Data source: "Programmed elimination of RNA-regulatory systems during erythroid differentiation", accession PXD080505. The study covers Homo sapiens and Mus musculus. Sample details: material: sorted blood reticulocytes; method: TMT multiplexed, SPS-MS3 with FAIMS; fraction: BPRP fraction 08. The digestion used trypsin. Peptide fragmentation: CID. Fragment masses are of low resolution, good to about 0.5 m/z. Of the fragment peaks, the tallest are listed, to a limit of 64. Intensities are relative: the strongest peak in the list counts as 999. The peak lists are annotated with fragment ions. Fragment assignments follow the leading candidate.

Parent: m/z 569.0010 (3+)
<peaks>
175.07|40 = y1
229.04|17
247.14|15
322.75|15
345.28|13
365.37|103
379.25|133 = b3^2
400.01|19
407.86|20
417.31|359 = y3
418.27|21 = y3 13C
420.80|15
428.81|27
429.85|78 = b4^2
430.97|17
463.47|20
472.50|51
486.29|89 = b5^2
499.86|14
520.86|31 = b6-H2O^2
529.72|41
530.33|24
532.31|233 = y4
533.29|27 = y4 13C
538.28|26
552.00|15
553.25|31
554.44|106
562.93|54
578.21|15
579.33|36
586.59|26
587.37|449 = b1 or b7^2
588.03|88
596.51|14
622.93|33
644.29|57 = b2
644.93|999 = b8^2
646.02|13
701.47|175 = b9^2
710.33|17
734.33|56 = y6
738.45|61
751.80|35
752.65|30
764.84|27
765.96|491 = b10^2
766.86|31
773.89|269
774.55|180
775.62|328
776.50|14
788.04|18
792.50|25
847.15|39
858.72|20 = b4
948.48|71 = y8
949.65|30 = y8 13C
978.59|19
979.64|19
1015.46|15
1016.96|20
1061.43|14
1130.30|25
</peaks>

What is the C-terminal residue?
Arginine, i.e. R.

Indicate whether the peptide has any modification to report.
Yes, this peptide carries a TMT 6/10/11-plex tag on the N-terminus and a TMT 6/10/11-plex tag on K1.

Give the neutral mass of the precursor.
With 1.00728 as the proton mass, (m/z − 1.00728) × 3 = 1703.981 Da.

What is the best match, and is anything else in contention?
[TMT6plex]-K[TMT6plex]GLTLSDDLER
Confidence: secure